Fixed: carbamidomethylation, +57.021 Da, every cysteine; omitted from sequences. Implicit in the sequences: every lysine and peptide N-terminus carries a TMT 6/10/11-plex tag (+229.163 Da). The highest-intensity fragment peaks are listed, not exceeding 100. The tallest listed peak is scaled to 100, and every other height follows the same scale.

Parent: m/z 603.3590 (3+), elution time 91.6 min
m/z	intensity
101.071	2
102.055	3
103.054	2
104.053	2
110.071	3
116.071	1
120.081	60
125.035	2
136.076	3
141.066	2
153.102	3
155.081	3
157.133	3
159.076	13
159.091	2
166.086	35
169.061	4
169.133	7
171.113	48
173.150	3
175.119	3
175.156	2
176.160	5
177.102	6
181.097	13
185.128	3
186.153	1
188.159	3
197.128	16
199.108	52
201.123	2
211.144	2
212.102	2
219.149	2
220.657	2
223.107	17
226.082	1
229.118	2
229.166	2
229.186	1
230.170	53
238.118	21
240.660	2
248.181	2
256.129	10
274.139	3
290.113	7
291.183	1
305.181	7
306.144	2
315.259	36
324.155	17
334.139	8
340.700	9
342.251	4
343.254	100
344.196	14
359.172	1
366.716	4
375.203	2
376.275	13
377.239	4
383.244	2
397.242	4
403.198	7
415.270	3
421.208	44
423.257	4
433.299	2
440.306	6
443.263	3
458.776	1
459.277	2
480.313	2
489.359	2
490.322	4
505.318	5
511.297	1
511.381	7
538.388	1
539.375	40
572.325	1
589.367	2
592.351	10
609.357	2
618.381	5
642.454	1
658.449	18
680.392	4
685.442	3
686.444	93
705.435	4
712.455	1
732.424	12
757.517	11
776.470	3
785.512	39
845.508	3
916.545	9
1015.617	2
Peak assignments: {"y1 +R": 175.12, "y5": 589.37, "y8 +EVV": 916.55, "y8++": 458.78, "y9 +V": 1015.62, "b1 +L": 343.25, "b2 +H": 480.31, "b2++": 240.66, "b3 +E": 609.36, "b3++": 305.18, "b4 +A": 680.39, "b4++": 340.70, "b5++ +I": 397.24, "b7++ +VE": 511.30, "a1": 315.26, "immonium E": 102.06, "immonium H": 110.07, "tag ion": 230.17}
Peptide candidates: {"LHEAIVEVVTSLLR": 0.90}
Monoisotopic mass: 1807.0770 Da
Cleavages seen: 9 of 13
From protein: Dynamin-1-like protein (DNM1L, A0A669C761)
Protein positions: 458-471
Species: Oreochromis niloticus

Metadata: The sample analysed here came from Oreochromis niloticus niloticus. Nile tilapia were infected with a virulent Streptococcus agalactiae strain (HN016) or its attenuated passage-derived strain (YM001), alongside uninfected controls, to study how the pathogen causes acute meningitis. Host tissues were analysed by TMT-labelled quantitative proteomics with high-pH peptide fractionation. Sample conditions: fraction: 10. Protein cleavage by trypsin. Setup: Q Exactive, HCD.